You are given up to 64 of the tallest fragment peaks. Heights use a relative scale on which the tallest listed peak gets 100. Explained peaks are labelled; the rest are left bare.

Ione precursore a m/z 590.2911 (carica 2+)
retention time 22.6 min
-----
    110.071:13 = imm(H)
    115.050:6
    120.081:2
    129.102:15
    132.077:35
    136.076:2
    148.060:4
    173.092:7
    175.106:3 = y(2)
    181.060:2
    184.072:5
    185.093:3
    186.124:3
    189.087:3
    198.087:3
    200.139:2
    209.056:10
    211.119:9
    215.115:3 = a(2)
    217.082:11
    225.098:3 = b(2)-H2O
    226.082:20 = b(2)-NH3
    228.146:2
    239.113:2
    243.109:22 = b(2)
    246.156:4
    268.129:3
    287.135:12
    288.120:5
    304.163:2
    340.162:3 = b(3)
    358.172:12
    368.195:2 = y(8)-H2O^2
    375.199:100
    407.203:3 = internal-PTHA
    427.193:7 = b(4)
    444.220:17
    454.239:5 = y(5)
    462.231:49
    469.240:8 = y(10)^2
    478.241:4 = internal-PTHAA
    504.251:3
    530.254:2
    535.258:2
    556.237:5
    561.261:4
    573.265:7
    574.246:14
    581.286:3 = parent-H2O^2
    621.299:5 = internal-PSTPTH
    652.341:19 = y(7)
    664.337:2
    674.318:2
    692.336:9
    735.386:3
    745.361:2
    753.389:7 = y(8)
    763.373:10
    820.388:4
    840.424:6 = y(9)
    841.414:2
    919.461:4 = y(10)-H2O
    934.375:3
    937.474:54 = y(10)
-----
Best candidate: NQPSTPTHAAGV
Estimated confidence: 99%
PTMs: none; Formula: C49H78N16O18; Theoretical neutral mass: 1178.5680 Da; Precursor error: -0.3 ppm; Explained intensity: 32%; From protein: Dual specificity mitogen-activated protein kinase kinase 1 (MAP2K1, Q02750); Position in protein: 382-393; Protein's organism: Homo sapiens; Residues whose order the peaks leave open: N1-Q2, P6-T7, H8-A10, G11-V12

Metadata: Species in the dataset: Escherichia coli and Homo sapiens. The sample: strain: A549; material: cells. The peptides were measured without protease digestion. Fragmentation was carried out by HCD, with Orbitrap Exploris 480 as the instrument.